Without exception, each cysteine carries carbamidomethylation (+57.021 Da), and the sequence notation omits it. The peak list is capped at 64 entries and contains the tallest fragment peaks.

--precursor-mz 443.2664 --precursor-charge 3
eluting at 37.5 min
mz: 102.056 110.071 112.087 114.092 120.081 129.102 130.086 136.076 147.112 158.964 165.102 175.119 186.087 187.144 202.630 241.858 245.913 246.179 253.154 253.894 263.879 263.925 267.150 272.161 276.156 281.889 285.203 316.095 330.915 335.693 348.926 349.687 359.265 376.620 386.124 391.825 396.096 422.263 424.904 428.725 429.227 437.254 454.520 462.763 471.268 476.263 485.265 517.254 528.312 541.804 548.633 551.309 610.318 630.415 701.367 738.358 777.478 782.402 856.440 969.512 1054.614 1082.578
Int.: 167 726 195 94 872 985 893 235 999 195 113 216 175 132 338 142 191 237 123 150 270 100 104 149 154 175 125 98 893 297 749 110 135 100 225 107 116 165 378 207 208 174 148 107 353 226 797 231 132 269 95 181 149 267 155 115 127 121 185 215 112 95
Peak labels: 147.112: y1, 246.179: y2, 359.265: y3, 630.415: y6, 777.478: y7, 285.203: b2, 422.263: b3, 551.309: b4, 276.156: b4 2+, 349.687: b5 2+, 856.440: b7, 428.725: b7 2+, 969.512: b8, 485.265: b8 2+, 541.804: b9 2+, 129.102: y1-H2O, 130.086: y1-NH3, 202.630: b3-H2O 2+, 267.150: b4-H2O 2+, 476.263: b8-H2O 2+, 437.254: prec-H2O 3+, 272.161: int(SAL), 102.056: immonium E, 110.071: immonium H, 112.087: immonium R-NH3, 120.081: immonium F, 429.227: b7 2+ 13C
Interpretation: RKHEFSALLVK
Probability: 99%
Mods: none | Formula: C61H102N18O15 | Explained intensity: 57% | Bond coverage: 8 of 10 | Taxon: Bacillus atrophaeus | Measured neutral mass: 1326.777 Da | Order not shown by the fragments: R1-K2, S6-A7

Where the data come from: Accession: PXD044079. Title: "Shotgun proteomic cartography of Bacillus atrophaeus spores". Taxon: Bacillus atrophaeus ATCC 9372. Recorded for this sample: strain: ATCC 9372; material: spores; extract: SDS-PAGE single band, trypsin digest. The proteins had been digested by trypsin. Run on Q Exactive HF.